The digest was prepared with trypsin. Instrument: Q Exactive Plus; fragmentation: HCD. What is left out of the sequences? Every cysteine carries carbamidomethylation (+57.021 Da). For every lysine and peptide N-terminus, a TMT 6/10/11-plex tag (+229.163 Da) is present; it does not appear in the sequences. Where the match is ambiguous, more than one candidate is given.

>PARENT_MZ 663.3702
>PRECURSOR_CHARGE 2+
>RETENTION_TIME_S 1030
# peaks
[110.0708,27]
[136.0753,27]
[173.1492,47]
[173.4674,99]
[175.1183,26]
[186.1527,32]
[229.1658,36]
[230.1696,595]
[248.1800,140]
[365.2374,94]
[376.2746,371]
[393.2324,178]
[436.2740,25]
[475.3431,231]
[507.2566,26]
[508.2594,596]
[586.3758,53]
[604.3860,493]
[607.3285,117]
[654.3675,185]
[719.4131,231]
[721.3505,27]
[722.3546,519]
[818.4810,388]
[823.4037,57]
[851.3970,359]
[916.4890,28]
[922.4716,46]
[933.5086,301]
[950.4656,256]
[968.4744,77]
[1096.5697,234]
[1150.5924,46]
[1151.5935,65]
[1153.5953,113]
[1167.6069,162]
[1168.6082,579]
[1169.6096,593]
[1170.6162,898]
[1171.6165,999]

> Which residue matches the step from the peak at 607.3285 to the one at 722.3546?
Observed difference: 115.0261. Matching residue: aspartate (D). Residue mass: 115.0269.

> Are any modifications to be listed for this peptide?
No reportable modification.

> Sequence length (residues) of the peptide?
7 amino acid residues.

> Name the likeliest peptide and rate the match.
YDVDEVK [99%]

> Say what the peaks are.
immonium Y 136.0753 | cleaved tag 230.1696 | a(1) 365.2374 | y(1) 376.2746 | b(1) 393.2324 | y(2) 475.3431 | b(2) 508.2594 | y(3)-H2O 586.3758 | y(3) 604.3860 | b(3) 607.3285 | precursor-H2O^2 654.3675 | y(4) 719.4131 | b(4) 722.3546 | y(5) 818.4810 | a(5) 823.4037 | b(5) 851.3970 | y(6)-NH3 916.4890 | a(6) 922.4716 | y(6) 933.5086 | b(6) 950.4656

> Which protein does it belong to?
Xaa-Pro aminopeptidase (CTHT_0021370, G0S3I4, Chaetomium thermophilum), residues 112 to 118.